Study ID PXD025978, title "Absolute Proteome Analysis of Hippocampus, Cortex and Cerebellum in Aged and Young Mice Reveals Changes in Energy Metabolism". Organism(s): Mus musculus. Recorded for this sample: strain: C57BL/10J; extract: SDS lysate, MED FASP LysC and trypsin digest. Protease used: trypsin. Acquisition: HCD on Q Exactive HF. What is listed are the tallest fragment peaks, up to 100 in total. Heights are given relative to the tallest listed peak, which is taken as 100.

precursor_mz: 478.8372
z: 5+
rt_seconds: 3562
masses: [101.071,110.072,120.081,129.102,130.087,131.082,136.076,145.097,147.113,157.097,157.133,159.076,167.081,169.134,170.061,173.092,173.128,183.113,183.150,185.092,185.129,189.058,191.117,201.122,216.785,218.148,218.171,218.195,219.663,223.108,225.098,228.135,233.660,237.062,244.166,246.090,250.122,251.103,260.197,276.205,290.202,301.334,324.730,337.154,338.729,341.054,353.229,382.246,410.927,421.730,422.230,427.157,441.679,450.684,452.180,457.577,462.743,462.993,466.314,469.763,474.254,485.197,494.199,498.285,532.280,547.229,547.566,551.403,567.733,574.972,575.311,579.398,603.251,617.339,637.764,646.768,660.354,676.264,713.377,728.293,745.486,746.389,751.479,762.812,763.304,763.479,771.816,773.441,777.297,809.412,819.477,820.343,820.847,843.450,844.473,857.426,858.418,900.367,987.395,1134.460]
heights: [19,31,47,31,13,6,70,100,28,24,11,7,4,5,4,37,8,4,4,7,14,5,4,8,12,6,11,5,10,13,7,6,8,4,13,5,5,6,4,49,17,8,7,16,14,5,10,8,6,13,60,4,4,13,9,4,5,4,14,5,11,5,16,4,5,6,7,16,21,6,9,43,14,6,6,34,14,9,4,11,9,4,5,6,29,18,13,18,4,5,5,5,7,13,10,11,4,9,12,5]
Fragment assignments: imm. H at 110.072, imm. F at 120.081, y(1)-18 at 129.102, y(1)-17 at 130.087, internal-SA-28 at 131.082, imm. Y at 136.076, a(2) at 145.097, y(1) at 147.113, internal-PS-28 at 157.097, internal-SA at 159.076, internal-PS-18 at 167.081, b(2) at 173.092, internal-PS at 185.092, internal-SY-28 at 223.108, internal-SH at 225.098, y(2) at 250.122, internal-SY at 251.103, y(3) at 337.154, internal-PVR at 353.229, internal-SSHD at 427.157, y(8)-18^2+ at 441.679, y(8)^2+ at 450.684, y(4) at 452.180, internal-PVRL at 466.314, y(9)-18^2+ at 485.197, y(9)^2+ at 494.199, y(15)^3+ at 547.229, y(15)^3+ isotope at 547.566, y(10)^2+ at 567.733, internal-PVRLL at 579.398, y(11)^2+ at 603.251, y(12)-18^2+ at 637.764, y(12)^2+ at 646.768, y(6) at 676.264, y(13)^2+ at 728.293, b(7) at 751.479, y(14)-18^2+ at 762.812, y(7) at 763.304, y(14)^2+ at 771.816, y(15)^2+ at 820.343, y(15)^2+ isotope at 820.847, y(8) at 900.367, y(9) at 987.395, y(10) at 1134.460
Top candidate: TAPVRLLPSYSAFSHSSHDSCK, 99%
Mods: none
Formula: C104H160N30O33S
Calculated mass: 2389.1485 Da
Explained intensity: 58%
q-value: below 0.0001
From protein: Protocadherin 1 (Pcdh1, F7BJK1)
Residues: 1021-1042
Precursor neutral mass: 2389.150 Da
Residues whose order the peaks leave open: T1-A2, P3-L7, S17-H18